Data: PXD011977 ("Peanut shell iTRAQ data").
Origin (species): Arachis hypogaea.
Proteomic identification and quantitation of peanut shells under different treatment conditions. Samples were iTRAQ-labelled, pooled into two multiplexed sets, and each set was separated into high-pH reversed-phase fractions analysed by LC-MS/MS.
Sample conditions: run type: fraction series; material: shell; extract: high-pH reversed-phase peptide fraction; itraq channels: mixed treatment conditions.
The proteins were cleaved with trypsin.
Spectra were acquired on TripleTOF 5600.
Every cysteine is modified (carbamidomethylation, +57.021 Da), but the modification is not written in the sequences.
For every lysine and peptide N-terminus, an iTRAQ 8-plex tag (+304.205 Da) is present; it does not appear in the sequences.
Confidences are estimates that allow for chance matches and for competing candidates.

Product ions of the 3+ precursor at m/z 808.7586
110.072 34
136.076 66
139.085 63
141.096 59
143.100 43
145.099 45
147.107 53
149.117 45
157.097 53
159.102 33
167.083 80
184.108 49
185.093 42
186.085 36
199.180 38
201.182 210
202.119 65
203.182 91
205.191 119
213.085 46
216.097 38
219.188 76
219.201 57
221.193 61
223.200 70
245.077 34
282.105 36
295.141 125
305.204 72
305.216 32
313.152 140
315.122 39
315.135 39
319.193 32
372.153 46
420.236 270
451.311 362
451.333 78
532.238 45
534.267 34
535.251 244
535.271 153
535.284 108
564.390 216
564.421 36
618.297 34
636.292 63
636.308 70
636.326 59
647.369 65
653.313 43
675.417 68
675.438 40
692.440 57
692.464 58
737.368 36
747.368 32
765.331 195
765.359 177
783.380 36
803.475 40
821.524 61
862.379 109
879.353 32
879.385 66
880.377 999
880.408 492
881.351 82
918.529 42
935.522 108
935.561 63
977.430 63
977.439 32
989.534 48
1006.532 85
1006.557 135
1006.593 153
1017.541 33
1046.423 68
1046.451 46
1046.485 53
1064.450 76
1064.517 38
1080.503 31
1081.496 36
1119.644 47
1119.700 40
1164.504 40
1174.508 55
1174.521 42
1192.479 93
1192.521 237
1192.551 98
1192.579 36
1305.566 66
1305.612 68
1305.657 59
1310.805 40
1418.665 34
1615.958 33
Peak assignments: 451.311: y1 +K | 692.464: y3 +QL | 935.561: y5 +NE | 1006.593: y6 +A | 420.236: b1 +D | 535.271: b2 +D | 636.308: b3 +T | 765.359: b4 +E | 880.377: b5 +D | 977.439: b6 +P | 1064.450: b7 +S | 1192.521: b8 +Q | 1305.612: b9 +L | 675.438: y3-17 | 918.529: y5-17 | 618.297: b3-18 | 862.379: b5-18 | 1046.451: b7-18 | 1174.521: b8-18 | 295.141: PSQ-18 internal | 313.152: PSQ internal | 372.153: NEQ internal
Top hit: DDTEDPSQLIANEQLK
Estimated confidence: 0.99
Not ruled out: nothing close
Modifications: only the fixed ones
Elemental formula: C89[13C]14H170N26[15N]2O38
Explained intensity: 38%
Bonds covered: 13 of 15
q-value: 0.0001
Observed mass: 2423.254 Da
Order not shown by the fragments: N12-E13, Q14-L15